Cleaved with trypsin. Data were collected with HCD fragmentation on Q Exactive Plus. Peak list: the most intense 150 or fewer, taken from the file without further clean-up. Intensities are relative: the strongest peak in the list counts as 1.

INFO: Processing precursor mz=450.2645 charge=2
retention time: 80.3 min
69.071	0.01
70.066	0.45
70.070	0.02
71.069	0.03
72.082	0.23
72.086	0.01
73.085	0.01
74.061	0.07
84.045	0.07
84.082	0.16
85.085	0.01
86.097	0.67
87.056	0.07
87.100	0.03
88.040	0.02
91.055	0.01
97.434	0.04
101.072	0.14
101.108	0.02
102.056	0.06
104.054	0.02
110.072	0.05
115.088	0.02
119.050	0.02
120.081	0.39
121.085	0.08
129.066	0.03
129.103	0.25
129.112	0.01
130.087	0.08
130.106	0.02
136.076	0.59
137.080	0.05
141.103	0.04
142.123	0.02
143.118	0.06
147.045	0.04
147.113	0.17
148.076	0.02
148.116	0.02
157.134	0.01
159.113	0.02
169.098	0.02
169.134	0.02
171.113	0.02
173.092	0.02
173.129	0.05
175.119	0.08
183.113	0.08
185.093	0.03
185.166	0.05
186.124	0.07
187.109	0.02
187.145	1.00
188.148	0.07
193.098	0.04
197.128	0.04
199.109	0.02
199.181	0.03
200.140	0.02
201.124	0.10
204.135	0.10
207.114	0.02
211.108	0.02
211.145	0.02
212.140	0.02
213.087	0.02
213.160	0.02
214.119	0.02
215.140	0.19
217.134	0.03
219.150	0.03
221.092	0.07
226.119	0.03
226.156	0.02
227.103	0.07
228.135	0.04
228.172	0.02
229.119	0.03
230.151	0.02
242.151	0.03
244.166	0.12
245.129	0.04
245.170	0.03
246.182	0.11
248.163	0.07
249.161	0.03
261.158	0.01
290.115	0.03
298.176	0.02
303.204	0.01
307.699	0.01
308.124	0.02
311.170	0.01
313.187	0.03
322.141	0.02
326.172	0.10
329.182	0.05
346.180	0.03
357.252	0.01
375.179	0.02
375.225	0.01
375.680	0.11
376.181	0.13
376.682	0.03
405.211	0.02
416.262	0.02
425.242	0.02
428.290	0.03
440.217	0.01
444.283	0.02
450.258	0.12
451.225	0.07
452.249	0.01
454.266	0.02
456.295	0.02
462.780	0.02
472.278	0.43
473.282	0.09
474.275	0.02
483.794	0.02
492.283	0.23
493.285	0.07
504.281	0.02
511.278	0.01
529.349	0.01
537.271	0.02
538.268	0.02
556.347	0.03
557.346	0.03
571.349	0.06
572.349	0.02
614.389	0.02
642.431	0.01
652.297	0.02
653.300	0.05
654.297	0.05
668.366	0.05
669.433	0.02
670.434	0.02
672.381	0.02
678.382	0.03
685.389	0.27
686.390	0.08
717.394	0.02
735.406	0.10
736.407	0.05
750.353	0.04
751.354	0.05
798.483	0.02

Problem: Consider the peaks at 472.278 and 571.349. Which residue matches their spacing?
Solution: Gap: 99.071 | Match: valine (V) | Residue mass: 99.068

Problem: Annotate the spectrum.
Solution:
* 147.113 = y(1)
* 246.182 = y(2)
* 375.225 = y(3)
* 472.278 = y(4)
* 571.349 = y(5)
* 685.389 = y(6)
* 215.140 = b(2)
* 329.182 = b(3)
* 129.103 = y(1)-H2O
* 130.087 = y(1)-NH3
* 228.172 = y(2)-H2O
* 454.266 = y(4)-H2O
* 668.366 = y(6)-NH3
* 197.128 = b(2)-H2O
* 311.170 = b(3)-H2O
* 735.406 = b(7)-H2O
* 74.061 = a(1)
* 187.145 = a(2)
* 186.124 = internal NV-CO
* 199.109 = internal PE-CO
* 200.140 = internal LN-CO
* 214.119 = internal NV
* 227.103 = internal PE
* 228.135 = internal LN
* 326.172 = internal VPE
* 425.242 = internal VPEV
* 440.217 = internal NVPE
* 70.066 = Imm-P
* 72.082 = Imm-V
* 84.045 = Imm-E-H2O
* 84.082 = Imm-K-NH3
* 86.097 = Imm-L/I
* 87.056 = Imm-N
* 101.108 = Imm-K
* 102.056 = Imm-E
* 71.069 = Imm-P isotope
* 73.085 = Imm-V isotope
* 85.085 = Imm-K-NH3 isotope
* 87.100 = Imm-L/I isotope
* 130.106 = y(1)-H2O isotope
* 148.116 = y(1) isotope
* 188.148 = a(2) isotope
* 473.282 = y(4) isotope
* 572.349 = y(5) isotope
* 686.390 = y(6) isotope
* 736.407 = b(7)-H2O isotope

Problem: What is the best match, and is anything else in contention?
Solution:
  TLNVPEVK - 99%
Probably mixed in: EVIQALPK (2+, m/z 449.28): b(2) 229.119, y(2) 244.166, y(3) 357.252, y(4) 428.290, y(5) 556.347, y(6) 669.433